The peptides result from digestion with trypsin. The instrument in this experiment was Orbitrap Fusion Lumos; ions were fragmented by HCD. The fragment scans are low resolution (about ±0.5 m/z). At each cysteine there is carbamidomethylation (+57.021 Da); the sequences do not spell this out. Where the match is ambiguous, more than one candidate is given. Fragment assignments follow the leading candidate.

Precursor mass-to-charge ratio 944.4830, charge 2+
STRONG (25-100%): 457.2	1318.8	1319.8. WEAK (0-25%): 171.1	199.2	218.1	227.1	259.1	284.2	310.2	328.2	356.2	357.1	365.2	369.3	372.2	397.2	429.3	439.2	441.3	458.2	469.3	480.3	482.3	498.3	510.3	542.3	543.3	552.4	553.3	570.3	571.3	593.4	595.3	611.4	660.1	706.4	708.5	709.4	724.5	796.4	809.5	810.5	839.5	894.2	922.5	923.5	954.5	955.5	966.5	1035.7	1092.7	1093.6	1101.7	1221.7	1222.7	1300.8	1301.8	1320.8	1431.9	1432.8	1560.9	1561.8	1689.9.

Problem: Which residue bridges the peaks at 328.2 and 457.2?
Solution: The step is 129.0; glutamate (E) has residue mass 129.0 and matches it.

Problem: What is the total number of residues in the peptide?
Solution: The peptide is 17 residues long.

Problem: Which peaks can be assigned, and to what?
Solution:
171.1	a2
199.2	b2
218.1	y2
310.2	b3-18
328.2	b3
365.2	y3
429.3	a4
439.2	b4-18
457.2	b4
458.2	b4+i
480.3	y4
542.3	a5
552.4	b5-18
570.3	b5
571.3	b5+i
595.3	y5
611.4	y11^2
660.1	y12^2
708.5	y6
709.4	y6+i
796.4	b7
809.5	y7
810.5	y7+i
894.2	y16^2
922.5	y8
923.5	y8+i
966.5	b9
1035.7	y9
1092.7	y10
1093.6	y10+i
1221.7	y11
1222.7	y11+i
1300.8	y12-18
1318.8	y12
1319.8	y12+i
1431.9	y13
1432.8	y13+i
1560.9	y14
1561.8	y14+i
1689.9	y15

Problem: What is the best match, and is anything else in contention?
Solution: TPEELPEGLITIDDFAK - 99%

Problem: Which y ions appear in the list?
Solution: y2, y3, y4, y5, y6, y7, y8, y9, y10, y11, y12, y13, y14, y15 and y16.

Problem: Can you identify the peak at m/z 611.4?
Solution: m/z 611.4 is labelled y11^2, which refers to the last 11 residues (EGLITIDDFAK), charge 2+.

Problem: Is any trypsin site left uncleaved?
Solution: No site was missed.